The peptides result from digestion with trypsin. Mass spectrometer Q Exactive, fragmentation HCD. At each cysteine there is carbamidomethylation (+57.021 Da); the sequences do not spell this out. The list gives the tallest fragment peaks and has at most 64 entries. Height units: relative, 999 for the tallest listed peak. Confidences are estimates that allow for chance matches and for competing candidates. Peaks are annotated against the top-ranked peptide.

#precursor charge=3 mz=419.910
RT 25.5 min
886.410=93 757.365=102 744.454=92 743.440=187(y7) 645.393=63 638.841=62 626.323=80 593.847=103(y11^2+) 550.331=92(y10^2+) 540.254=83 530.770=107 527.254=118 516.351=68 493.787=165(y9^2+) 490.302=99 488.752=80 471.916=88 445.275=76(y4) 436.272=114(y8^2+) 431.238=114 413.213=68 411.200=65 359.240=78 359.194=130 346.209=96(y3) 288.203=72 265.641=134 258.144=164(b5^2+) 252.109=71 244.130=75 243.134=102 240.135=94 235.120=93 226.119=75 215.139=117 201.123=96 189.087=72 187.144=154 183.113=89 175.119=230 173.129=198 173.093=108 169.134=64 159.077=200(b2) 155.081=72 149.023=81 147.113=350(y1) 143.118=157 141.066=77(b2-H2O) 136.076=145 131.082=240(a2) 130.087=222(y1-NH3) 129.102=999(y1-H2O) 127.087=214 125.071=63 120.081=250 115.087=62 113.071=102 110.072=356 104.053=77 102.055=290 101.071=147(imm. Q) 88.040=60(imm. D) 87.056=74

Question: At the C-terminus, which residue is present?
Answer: Lysine (K)

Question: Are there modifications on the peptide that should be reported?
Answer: Negative.

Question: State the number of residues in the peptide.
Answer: The peptide is 12 residues long.

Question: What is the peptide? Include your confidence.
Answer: ASIDKGLQVAQK
Confidence: 0.99